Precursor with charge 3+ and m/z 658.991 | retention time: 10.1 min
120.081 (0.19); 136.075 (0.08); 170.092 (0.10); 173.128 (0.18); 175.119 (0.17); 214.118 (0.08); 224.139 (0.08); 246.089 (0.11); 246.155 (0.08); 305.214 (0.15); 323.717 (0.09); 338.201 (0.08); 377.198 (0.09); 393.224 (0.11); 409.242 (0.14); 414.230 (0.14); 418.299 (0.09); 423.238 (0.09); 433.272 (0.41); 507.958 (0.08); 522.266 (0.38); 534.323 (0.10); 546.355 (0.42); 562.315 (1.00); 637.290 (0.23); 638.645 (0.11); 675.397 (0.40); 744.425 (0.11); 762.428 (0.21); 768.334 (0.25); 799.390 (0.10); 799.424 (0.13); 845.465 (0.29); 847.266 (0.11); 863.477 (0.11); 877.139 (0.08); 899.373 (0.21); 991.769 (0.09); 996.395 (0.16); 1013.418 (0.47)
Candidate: [TMTpro]-QELSTVNMMDEFAR (high)
Modifications: a TMTpro tag on the N-terminus
Molecular formula: C77[13C]7H136N20[15N]2O28S2
Bonds covered: 13 of 13
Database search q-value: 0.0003
Precursor neutral mass: 1973.951 Da
Order taken from the database: none
Assignments:
120.081 (0.19) F immonium; 136.075 (0.08) unassigned; 170.092 (0.10) unassigned; 173.128 (0.18) unassigned; 175.119 (0.17) y1; 214.118 (0.08) internal VN; 224.139 (0.08) unassigned; 246.089 (0.11) internal NM; 246.155 (0.08) y2; 305.214 (0.15) intact tag; 323.717 (0.09) unassigned; 338.201 (0.08) unassigned; 377.198 (0.09) unassigned; 393.224 (0.11) y3; 409.242 (0.14) unassigned; 414.230 (0.14) unassigned; 418.299 (0.09) unassigned; 423.238 (0.09) unassigned; 433.272 (0.41) b1; 507.958 (0.08) unassigned; 522.266 (0.38) y4; 534.323 (0.10) a2; 546.355 (0.42) unassigned; 562.315 (1.00) b2; 637.290 (0.23) y5; 638.645 (0.11) unassigned; 675.397 (0.40) b3; 744.425 (0.11) b4-H2O; 762.428 (0.21) b4; 768.334 (0.25) y6; 799.390 (0.10) unassigned; 799.424 (0.13) unassigned; 845.465 (0.29) b5-H2O; 847.266 (0.11) unassigned; 863.477 (0.11) b5; 877.139 (0.08) unassigned; 899.373 (0.21) y7; 991.769 (0.09) unassigned; 996.395 (0.16) y8-NH3; 1013.418 (0.47) y8

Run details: Taxonomy: Homo sapiens. Sample conditions: run type: fraction series; material: spinal cord tissue; extract: high-pH reversed-phase peptide fraction; fraction: 62. Protease used: trypsin. Instrument = Orbitrap Astral; fragmentation = HCD.